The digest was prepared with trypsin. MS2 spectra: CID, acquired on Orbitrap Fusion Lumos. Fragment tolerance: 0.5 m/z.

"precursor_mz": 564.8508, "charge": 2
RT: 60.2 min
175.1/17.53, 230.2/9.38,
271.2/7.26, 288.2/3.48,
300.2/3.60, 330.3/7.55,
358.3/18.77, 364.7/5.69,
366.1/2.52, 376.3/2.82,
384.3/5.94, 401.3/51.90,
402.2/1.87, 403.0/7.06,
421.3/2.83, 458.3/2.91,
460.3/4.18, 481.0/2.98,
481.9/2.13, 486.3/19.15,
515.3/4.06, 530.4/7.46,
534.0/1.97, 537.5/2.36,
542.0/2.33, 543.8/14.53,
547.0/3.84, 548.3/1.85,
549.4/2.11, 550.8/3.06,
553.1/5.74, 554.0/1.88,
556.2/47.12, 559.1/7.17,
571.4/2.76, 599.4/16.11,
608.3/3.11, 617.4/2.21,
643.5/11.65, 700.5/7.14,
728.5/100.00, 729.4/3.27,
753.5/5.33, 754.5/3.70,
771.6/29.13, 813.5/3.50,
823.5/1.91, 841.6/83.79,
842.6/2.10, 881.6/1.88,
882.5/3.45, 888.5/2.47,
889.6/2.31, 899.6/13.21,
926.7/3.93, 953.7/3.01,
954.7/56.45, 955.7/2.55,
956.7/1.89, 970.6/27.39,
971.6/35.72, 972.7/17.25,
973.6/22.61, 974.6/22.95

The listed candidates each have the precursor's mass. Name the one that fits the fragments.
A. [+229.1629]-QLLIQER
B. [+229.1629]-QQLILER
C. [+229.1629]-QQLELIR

Answer: C

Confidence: 0.99
Peaks accounted for: 175.1 is y1, 271.2 is y2-NH3, 288.2 is y2, 330.3 is a1, 358.3 is b1, 384.3 is y3-NH3, 401.3 is y3, 402.2 is y3+i, 458.3 is a2, 486.3 is b2, 530.4 is y4, 556.2 is parent-H2O²⁺, 571.4 is a3, 599.4 is b3, 643.5 is y5, 700.5 is a4, 728.5 is b4, 729.4 is b4+i, 753.5 is y6-H2O, 771.6 is y6, 823.5 is b5-H2O, 841.6 is b5, 842.6 is b5+i, 926.7 is a6, 954.7 is b6, 955.7 is b6+i